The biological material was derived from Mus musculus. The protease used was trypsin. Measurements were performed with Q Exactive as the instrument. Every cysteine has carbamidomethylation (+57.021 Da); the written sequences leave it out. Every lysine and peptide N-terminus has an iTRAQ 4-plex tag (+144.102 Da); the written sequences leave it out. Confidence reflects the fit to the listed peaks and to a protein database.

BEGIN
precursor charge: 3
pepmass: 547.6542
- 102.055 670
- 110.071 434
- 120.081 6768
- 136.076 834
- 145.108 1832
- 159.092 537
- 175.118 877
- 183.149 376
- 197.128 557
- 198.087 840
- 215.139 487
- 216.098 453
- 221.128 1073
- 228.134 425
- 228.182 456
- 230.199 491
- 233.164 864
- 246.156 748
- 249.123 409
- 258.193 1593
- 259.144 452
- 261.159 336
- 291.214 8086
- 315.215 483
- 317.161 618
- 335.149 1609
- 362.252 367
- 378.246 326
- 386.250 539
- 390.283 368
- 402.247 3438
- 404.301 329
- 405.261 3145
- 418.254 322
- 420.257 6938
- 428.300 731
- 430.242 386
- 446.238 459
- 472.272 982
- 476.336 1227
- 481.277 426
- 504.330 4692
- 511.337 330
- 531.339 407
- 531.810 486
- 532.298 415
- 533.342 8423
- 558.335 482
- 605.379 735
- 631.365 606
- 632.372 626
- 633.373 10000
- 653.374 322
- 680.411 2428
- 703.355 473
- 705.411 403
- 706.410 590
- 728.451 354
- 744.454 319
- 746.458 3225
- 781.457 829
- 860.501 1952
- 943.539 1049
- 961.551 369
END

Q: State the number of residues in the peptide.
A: It contains 11 residues.

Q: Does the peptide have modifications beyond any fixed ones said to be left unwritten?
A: No modification to report.

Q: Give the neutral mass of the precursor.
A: By the relation M = (m/z − 1.00728) × 3, M is 1639.941 Da.

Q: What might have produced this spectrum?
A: IFVELNTFLEK
Confidence: very high
Runners-up: n/a

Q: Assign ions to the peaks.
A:
immonium E 102.055
immonium F 120.081
whole tag 145.108
NT-H2O internal 198.087
NT internal 216.098
TF-CO internal 221.128
LN internal 228.134
a1 230.199
FL-CO internal 233.164
TF internal 249.123
b1 258.193
FL internal 261.159
y1 291.214
y2-H2O 402.247
b2 405.261
y2 420.257
a3 476.336
b3 504.330
y3 533.342
a4 605.379
b4 633.373
y4 680.411
b5-H2O 728.451
b5 746.458
y5 781.457
b6 860.501
b7-H2O 943.539
b7 961.551